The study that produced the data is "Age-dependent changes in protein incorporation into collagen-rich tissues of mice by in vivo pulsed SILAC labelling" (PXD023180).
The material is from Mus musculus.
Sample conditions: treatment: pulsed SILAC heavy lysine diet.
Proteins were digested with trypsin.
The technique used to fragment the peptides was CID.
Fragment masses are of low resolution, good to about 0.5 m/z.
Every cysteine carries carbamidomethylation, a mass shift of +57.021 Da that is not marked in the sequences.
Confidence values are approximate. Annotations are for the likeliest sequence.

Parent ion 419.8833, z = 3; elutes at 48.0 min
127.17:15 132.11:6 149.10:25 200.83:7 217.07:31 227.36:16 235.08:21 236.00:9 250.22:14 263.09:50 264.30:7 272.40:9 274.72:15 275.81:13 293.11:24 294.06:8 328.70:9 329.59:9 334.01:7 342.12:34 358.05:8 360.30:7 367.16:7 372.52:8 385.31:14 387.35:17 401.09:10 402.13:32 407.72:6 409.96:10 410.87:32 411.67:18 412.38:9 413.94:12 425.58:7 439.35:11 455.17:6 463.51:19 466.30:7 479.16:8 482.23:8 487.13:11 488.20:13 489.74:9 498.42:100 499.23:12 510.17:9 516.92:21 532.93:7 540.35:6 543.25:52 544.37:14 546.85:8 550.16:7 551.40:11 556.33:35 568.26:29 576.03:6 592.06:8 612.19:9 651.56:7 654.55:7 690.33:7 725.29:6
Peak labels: 250.22 = y2 +PK[+6.0201] | 387.35 = y3 +H | 543.25 = y5 +GV | 272.40 = y5++ | 690.33 = y6 +F | 498.42 = y9++ +ASF | 263.09 = b2 +FD | 334.01 = b3 +A | 568.26 = b5 +SF | 546.85 = y10-H2O++ | 235.08 = a2 | 413.94 = p-H2O+++ | 544.37 = y5 isotope
Proposed peptide: FDASFFGVHPK[+6.0201] [secure, 99%]
Modified residues: a heavy SILAC label on K11
Theoretical neutral mass: 1256.6285 Da
Explained intensity: 35%
Bond coverage: 6 of 10
Protein match: Fatty acid synthase (Fasn, P19096)
Residues: 60-70
Order not fixed by the main ion series: F1-D2, S4-F5, G7-V8, P10-K11